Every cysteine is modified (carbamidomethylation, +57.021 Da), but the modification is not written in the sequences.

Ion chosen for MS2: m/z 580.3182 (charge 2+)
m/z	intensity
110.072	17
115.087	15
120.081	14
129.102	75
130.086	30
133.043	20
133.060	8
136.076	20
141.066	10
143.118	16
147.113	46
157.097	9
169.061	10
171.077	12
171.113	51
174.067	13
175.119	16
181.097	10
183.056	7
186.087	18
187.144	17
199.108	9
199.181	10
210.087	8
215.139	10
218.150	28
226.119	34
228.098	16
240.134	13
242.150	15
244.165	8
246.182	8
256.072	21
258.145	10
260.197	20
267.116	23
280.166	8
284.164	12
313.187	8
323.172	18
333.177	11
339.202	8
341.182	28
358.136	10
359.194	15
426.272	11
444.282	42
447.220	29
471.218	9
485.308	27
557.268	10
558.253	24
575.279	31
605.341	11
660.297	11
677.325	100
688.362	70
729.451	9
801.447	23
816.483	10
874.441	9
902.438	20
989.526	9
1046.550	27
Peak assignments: 129.102 [y1-H2O], 130.086 [y1-NH3], 143.118 [a2], 147.113 [y1], 171.113 [b2], 218.150 [y2], 240.134 [b3-H2O], 258.145 [b3], 333.177 [y3], 341.182 [b4-H2O], 358.136 [int QND], 359.194 [b4], 447.220 [y4], 471.218 [int IQND], 557.268 [y5-H2O], 558.253 [y5-NH3], 575.279 [y5], 688.362 [y6], 801.447 [y7], 989.526 [y9], 1046.550 [y10]
ID: IGSTIIQNDAK (very high, 99%)
PTMs: none
Error: -2.2 ppm
Bonds covered: 10 of 10
Observed mass: 1158.622 Da
Order taken from the database: none

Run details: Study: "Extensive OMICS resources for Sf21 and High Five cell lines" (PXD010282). Organisms in this study: Spodoptera frugiperda and Trichoplusia ni. Experimental condition: strain: Sf21; material: cells; extract: tryptic peptides, high pH reversed-phase prefractionated; method: MaxQuant Andromeda peak list, HCD FTMS. The digesting enzyme was trypsin. The software merged each recognised isotope cluster into one peak at charge 1.